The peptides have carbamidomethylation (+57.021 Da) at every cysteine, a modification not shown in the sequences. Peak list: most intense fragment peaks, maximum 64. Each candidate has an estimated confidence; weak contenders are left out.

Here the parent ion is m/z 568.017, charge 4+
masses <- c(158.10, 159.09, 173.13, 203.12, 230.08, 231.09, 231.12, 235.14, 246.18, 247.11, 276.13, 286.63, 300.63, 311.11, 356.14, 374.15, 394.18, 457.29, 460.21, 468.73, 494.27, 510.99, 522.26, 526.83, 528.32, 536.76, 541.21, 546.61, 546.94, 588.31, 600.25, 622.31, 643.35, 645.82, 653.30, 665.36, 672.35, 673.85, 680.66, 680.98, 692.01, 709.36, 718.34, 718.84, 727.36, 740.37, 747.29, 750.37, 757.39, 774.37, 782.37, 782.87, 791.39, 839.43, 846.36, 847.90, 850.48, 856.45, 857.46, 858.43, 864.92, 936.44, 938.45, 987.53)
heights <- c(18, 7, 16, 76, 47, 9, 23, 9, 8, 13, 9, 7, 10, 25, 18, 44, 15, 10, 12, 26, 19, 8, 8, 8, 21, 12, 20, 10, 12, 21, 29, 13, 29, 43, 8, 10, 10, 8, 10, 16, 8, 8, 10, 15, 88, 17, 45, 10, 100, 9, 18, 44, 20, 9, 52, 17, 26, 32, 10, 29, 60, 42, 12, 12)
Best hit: MVYM[Oxidation]FQYDSTHGKFNGTVK
Conf.: good
Modified residues: oxidation on M4
Formula: C102H149N25O30S2
Theoretical neutral mass: 2268.0344 Da
Backbone bonds with an ion: 11 of 18
Termini: one end was not made by the enzyme
Order not shown by the fragments: M1-V2, S9-T10, G12-K13, F14-T17, V18-K19
Fragment annotation: 727.36 (y13++); 203.12 (a2); 864.92 (y15++); 782.87 (y14-NH3++); 645.82 (y12++); 850.48 (y8); 231.12 (b2); 588.31 (y11++); 791.39 (y14++); 541.21 (b4); 494.27 (y9++); 718.84 (y13-NH3++); 394.18 (b3); 987.53 (y9); 665.36 (y6); 246.18 (y2)

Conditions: Sample origin: Mus musculus. Conditions of this sample: material: tibialis anterior muscle (pooled); extract: diGly (K-ε-GG) ubiquitin remnant peptide enrichment. Protein digestion was performed with trypsin. Mass spectrometer: Orbitrap Fusion Lumos. Fragmentation method: HCD.